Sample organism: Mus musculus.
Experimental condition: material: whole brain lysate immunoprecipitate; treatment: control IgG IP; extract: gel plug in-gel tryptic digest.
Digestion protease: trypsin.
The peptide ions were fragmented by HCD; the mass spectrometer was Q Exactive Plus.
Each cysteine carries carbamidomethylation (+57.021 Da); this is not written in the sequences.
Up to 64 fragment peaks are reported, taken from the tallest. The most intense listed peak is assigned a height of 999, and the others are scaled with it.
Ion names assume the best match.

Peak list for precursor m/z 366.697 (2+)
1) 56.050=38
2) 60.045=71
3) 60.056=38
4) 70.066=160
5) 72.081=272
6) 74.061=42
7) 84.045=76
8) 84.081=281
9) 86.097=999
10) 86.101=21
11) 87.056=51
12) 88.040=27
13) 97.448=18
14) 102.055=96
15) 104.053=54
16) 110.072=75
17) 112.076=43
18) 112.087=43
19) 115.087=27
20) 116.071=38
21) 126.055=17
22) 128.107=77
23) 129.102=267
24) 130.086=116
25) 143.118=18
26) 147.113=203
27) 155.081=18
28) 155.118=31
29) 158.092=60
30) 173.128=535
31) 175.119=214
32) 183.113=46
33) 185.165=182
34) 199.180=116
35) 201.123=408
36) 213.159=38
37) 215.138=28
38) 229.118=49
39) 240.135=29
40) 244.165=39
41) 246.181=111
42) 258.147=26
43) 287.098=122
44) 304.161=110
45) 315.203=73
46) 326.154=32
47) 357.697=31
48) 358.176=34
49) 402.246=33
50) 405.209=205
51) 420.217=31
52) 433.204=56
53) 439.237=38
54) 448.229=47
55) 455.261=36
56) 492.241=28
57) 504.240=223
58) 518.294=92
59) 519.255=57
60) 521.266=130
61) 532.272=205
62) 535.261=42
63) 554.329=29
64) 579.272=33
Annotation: 147.113 y1 | 246.181 y2 | 532.272 y5 | 201.123 b2 | 258.147 b3 | 129.102 y1-H2O | 130.086 y1-NH3 | 183.113 b2-H2O | 240.135 b3-H2O | 60.045 a1 | 173.128 a2 | 287.098 GND internal | 72.081 V immonium | 84.081 K-NH3 immonium | 86.097 L/I immonium | 87.056 N immonium | 88.040 D immonium
Peptide: SLGNDVK (prob. 0.80)
Precursor neutral mass: 731.379 Da